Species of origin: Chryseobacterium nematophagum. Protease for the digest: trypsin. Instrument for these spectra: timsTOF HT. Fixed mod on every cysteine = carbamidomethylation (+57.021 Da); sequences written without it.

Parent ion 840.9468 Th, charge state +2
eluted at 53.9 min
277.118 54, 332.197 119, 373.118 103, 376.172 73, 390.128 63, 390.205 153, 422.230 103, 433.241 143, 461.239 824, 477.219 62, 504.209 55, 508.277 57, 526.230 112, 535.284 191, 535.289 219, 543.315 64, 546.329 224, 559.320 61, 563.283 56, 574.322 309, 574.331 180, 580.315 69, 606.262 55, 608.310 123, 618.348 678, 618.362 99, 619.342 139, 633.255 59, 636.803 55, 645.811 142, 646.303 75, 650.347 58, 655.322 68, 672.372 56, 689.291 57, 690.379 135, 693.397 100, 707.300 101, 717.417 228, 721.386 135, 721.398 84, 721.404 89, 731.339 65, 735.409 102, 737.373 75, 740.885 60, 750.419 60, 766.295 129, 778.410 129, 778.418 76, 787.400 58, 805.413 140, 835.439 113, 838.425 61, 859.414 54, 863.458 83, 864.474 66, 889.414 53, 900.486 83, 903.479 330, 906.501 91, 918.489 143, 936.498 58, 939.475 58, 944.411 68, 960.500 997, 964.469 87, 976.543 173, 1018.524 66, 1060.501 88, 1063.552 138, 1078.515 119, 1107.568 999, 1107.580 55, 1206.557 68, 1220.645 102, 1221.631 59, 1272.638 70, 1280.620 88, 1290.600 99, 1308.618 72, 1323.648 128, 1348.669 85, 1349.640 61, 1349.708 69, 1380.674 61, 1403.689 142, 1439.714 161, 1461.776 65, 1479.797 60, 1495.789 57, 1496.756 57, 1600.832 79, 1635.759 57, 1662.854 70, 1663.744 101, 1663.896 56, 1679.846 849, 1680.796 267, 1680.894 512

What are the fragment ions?
  422.230 y4+
  618.348 y6+ +PV
  717.417 y7+ +V
  903.479 y9+ +GE
  960.500 y10+ +G
  1107.568 y11+ +F
  1220.645 y12+ +I
  1349.708 y13+ +E
  1496.756 y14+ +F
  805.413 y15++ +I
  332.197 b3+ +AIF
  461.239 b4+ +E
  574.322 b5+ +I
  721.386 b6+ +F
  778.410 b7+ +G
  835.439 b8+ +G
  964.469 b9+ +E
  1063.552 b10+ +V
  546.329 a5+
  693.397 a6+
  750.419 a7+
  1680.894 parent+
  390.205 internal-IFE

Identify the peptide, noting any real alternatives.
{"AIFEIFGGEVPVSSTK": "99%"}
Likely interfering peptide: EIWDYIQSLPQYK (2+), giving y4+ 535.289, b5+ 707.300, y6+ 735.409, y7+ 863.458, y8+ 976.543